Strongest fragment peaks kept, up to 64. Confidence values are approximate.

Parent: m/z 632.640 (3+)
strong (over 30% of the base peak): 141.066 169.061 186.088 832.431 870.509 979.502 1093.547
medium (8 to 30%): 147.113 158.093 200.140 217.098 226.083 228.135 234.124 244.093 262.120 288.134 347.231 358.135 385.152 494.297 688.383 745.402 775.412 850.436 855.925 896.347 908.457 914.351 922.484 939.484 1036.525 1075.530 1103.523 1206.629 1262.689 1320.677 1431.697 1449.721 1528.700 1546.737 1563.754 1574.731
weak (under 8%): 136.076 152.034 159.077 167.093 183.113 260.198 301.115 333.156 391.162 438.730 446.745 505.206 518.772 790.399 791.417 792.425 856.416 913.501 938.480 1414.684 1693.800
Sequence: none found
Observed mass: 1894.898 Da

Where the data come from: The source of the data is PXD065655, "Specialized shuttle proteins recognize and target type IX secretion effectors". Sample origin: Flavobacterium johnsoniae. The sample: strain: CJ1827 (streptomycin-resistant derivative of ATCC 17061); material: cell lysate; medium: Casitone Yeast Extract (CYE); extract: anti-GFP co-immunoprecipitation after DSSO cross-linking. Cleaved with trypsin. Tandem mass spectra were obtained on Q Exactive Plus. Note that fragments of known charge are reported as if singly charged.